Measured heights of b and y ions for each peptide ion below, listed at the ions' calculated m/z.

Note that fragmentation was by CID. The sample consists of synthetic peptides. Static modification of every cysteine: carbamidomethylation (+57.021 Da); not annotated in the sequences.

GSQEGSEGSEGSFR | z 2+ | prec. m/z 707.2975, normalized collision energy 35
273.119 3 b3
322.187 11 y2
402.162 16 b4
409.219 10 y3
459.183 6 b5
466.241 39 y4
546.215 7 b6
571.241 3 y11^2
595.283 24 y5
635.271 33 y12^2
675.258 19 b7
678.787 5 y13^2
682.315 23 y6
732.279 4 b8
739.337 100 y7
819.312 6 b9
868.380 42 y8
948.354 11 b10
955.412 32 y9
1005.376 4 b11
1012.433 76 y10
1092.408 6 b12
1141.476 35 y11
1239.476 4 b13

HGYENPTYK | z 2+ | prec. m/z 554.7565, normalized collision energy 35
195.088 37 b2
310.176 31 y2
358.151 17 b3
400.172 4 b7^2
411.224 6 y3
481.704 4 b8^2
487.194 27 b4
508.277 30 y4
601.237 37 b5
622.320 31 y5
698.289 4 b6
751.362 31 y6
799.337 32 b7
914.425 61 y7
962.400 31 b8
971.447 100 y8

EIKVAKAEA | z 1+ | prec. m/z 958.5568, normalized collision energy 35
371.229 4 b3
418.230 12 y4
470.297 17 b4
489.267 17 y5
541.334 21 b5
588.335 15 y6
669.429 31 b6
716.430 14 y7
740.466 63 b7
829.514 15 y8
869.509 100 b8

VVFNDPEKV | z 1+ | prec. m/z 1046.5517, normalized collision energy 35
375.224 2 y3
472.277 100 y4
575.282 19 b5
587.304 11 y5
672.335 1 b6
701.346 13 y6
801.378 22 b7
848.415 32 y7
929.473 46 b8
947.483 60 y8

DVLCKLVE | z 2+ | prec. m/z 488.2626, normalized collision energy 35
148.060 23 y1
215.103 26 b2
244.658 3 y4^2
247.129 23 y2
328.187 12 b3
360.213 5 y3
365.202 13 b6^2
381.215 53 y6^2
414.736 31 b7^2
430.749 8 y7^2
616.312 4 b5
648.339 30 y5
729.396 30 b6
761.423 60 y6
828.465 100 b7

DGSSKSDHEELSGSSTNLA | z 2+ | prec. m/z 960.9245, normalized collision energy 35
418.230 2 y4
475.215 2 b5
505.262 2 y5
562.247 3 b6
592.294 2 y6
593.255 1 b11^2
636.771 2 b12^2
649.315 4 y7
665.281 1 b13^2
677.274 7 b7
708.797 2 b14^2
723.821 1 y14^2
736.347 10 y8
752.313 5 b15^2
787.868 3 y15^2
802.837 7 b16^2
814.333 11 b8
831.384 6 y16^2
849.431 10 y9
859.859 40 b17^2
874.900 2 y17^2
903.411 44 y18^2
916.401 100 b18^2
943.375 48 b9
978.474 2 y10
1072.418 14 b10
1107.516 4 y11
1185.502 37 b11
1244.575 8 y12
1272.534 17 b12
1329.555 6 b13
1359.602 3 y13
1416.587 10 b14
1446.634 6 y14
1503.619 3 b15
1604.667 2 b16

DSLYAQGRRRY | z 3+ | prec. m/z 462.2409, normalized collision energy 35
182.081 11 y1
203.066 16 b2
316.150 11 b3
418.236 26 y6^2
446.220 21 b8^2
453.754 95 y7^2
524.270 5 b9^2
535.286 100 y8^2
550.251 5 b5
591.828 95 y9^2
602.321 21 b10^2
635.344 16 y10^2

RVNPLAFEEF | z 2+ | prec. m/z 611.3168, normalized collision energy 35
256.177 1 b2
295.129 9 y2
326.200 1 b6^2
370.220 20 b3
399.735 5 b7^2
424.171 29 y3
464.256 18 b8^2
528.777 75 b9^2
571.240 51 y4
580.357 31 b5
642.277 18 y5
651.394 85 b6
798.462 100 b7
852.414 19 y7
927.505 45 b8
966.457 2 y8
1056.547 35 b9

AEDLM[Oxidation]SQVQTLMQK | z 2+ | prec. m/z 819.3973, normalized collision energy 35
275.171 10 y2
316.114 12 b3
406.212 51 y3
424.239 1 y7^2
429.198 6 b4
488.268 10 y8^2
519.296 25 y4
576.233 22 b5
605.302 5 y10^2
620.344 63 y5
661.844 24 y11^2
663.265 14 b6
719.357 20 y12^2
748.402 100 y6
783.879 15 y13^2
791.324 38 b7
847.471 51 y7
890.392 40 b8
975.529 17 y8
1018.451 30 b9
1062.561 77 y9
1119.499 14 b10
1209.597 29 y10
1232.583 33 b11
1322.681 2 y11
1363.623 21 b12
1437.708 4 y12
1491.682 14 b13

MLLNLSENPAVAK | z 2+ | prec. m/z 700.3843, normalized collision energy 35
218.150 7 y2
245.132 7 b2
300.179 1 y6^2
317.218 4 y3
358.216 8 b3
388.255 2 y4
472.259 13 b4
485.308 16 y5
578.322 22 y11^2
585.343 26 b5
599.351 18 y6
634.864 3 y12^2
672.375 7 b6
728.394 24 y7
801.417 4 b7
815.426 100 y8
915.460 6 b8
928.510 26 y9
1012.513 5 b9
1042.553 33 y10
1083.550 3 b10
1155.637 14 y11
1182.619 17 b11
1253.656 4 b12

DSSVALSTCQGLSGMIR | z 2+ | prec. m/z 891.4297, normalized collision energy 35
288.203 9 y2
290.098 4 b3
419.243 6 y3
476.265 51 y4
561.773 4 y10^2
563.297 100 y5
573.288 11 b6
605.289 6 y11^2
660.320 17 b7
661.831 6 y12^2
676.381 17 y6
697.350 17 y13^2
733.403 74 y7
746.884 23 y14^2
761.368 13 b8
790.400 17 y15^2
833.916 15 y16^2
861.461 11 y8
921.398 6 b9
1021.492 6 y9
1049.457 19 b10
1106.478 19 b11
1209.571 15 y11
1219.562 51 b12
1306.594 60 b13
1322.656 9 y12
1363.616 8 b14
1393.693 2 y13
1494.656 30 b15
1607.740 32 b16